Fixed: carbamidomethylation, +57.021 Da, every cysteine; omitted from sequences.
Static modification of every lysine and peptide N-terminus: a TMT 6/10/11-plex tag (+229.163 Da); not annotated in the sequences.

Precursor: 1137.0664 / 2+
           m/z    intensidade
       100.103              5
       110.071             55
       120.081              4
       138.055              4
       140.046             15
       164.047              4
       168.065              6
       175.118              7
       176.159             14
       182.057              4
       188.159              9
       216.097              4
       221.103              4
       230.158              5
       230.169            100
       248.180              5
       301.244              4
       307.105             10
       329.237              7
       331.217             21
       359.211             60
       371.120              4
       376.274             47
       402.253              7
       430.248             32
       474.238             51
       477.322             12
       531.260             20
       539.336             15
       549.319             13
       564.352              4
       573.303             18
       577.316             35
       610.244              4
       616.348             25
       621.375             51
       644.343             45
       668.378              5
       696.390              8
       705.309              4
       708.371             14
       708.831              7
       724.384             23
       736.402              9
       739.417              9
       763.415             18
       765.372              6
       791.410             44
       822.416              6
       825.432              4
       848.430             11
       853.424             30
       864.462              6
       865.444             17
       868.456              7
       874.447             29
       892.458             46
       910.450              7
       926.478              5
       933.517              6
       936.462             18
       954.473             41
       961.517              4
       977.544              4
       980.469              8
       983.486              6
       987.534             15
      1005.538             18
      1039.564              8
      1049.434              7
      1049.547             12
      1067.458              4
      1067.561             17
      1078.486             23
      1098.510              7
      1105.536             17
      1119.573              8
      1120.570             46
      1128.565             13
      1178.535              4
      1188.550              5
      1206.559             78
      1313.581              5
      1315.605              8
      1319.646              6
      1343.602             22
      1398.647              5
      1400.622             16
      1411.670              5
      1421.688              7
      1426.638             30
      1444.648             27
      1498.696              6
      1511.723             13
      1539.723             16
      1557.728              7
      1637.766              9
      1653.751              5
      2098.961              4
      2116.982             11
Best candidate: EAFFETIPEDEDGSTK
Match probability: 99%
Modified residues: only the fixed ones
Chemical formula: C95[13C]8H155N19[15N]2O36
Calculated monoisotopic mass: 2272.1153 Da
Matched intensity: 42%
Bonds covered: 14 of 15
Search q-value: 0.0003
Source protein: Protein zwilch (NEMVEDRAFT_v1g246928, A7SRF7)
Species: Nematostella vectensis
Observed mass: 2272.118 Da
Ions assigned:
intact tag 230.17
y9+ 1206.56
b1+ 359.21
y4+ 621.38
y1+ 376.27
b6+ 954.47
b3+ 577.32
b2+ 430.25
b5+ 853.42
b4+ 724.38
a1+ 331.22
b6-H2O+ 936.46
b7+ 1067.56
y6+ 865.44
a3+ 549.32
b7-H2O+ 1049.55
y2+ 477.32
y5+ 736.40
y7+ 980.47
a4+ 696.39
a7+ 1039.56
a2+ 402.25
y10+ 1319.65
y9-H2O+ 1188.55
a6+ 926.48
y3+ 564.35
imm. F 120.08
a5+ 825.43

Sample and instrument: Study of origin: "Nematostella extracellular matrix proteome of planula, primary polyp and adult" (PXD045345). The sample material stems from Nematostella vectensis. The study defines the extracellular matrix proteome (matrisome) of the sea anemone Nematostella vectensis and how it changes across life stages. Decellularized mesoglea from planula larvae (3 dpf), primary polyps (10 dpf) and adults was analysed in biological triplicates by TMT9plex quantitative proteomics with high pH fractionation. Conditions of this sample: material: decellularized mesoglea (extracellular matrix). Protein cleavage by trypsin. The spectra were recorded on Q Exactive.